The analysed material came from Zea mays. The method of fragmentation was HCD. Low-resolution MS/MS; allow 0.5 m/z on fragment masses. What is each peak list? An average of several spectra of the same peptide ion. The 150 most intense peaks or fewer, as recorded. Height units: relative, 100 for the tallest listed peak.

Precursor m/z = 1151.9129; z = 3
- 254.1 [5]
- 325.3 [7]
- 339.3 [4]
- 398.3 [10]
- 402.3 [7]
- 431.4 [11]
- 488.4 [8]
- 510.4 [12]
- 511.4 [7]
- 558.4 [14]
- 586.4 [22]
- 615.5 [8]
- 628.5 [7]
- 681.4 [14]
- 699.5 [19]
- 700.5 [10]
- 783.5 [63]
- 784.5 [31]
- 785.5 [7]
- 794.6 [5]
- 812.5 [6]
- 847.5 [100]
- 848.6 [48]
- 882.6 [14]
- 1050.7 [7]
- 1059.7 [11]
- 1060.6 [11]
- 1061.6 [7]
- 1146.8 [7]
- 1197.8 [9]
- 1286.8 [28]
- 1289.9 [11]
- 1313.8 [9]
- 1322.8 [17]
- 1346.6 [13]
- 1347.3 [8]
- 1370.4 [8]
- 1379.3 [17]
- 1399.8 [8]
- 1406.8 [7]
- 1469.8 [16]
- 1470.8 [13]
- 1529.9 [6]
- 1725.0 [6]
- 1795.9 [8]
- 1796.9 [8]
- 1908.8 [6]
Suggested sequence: LAGGVGMILANTEESGEELIADSHLVPATM(ox)VGQK (confidence 90%)
Formula: C147H245N39O52S2
Share of listed intensity explained: 47%
Backbone bonds with an ion: 8 of 33
Residues whose order the peaks leave open: L1-V5, G6-M7, A10-I20, A21-H24, L25-V26, P27-M30, V31-K34
Assigned peaks: 847.5 y8, 848.6 y8 M+1, 586.4 b7, 699.5 b8, 1379.3 b28-H2O++, 1469.8 y14, 558.4 a7, 681.4 b8-H2O, 1470.8 y14 M+1, 1059.7 y10, 431.4 y4, 398.3 b5, 700.5 b8 M+1, 812.5 b9, 794.6 b9-H2O